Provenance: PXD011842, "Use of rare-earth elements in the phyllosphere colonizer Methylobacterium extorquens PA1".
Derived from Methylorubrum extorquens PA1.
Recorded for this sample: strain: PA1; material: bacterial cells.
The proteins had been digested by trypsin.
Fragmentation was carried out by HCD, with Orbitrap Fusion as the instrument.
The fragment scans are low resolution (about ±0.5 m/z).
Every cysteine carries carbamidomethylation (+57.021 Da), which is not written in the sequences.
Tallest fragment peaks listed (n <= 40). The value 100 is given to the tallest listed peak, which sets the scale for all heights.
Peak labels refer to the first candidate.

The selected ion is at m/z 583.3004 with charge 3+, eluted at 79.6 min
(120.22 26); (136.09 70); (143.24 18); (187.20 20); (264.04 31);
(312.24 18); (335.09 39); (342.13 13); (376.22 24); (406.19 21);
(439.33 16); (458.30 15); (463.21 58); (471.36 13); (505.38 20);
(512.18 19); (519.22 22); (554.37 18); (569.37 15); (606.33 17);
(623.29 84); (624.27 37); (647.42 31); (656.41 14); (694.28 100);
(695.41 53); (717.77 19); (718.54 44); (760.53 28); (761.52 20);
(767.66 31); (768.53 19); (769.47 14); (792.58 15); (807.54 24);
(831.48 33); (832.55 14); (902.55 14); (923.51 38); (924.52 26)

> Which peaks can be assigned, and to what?
y(3) = 376.22, y(4) = 463.21, y(5) = 623.29, y(5)++ = 312.24, y(6) = 694.28, y(7) = 807.54, y(14)++ = 760.53, b(3) = 342.13, b(5) = 569.37, b(6) = 656.41, b(9)++ = 471.36, y(5)-NH3 = 606.33, b(9)-H2O = 923.51, b(11)-H2O++ = 554.37, y(5) 13C = 624.27, y(6) 13C = 695.41, b(9)-H2O 13C = 924.52

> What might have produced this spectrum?
MPLVQSLATLACSSNR, 0.99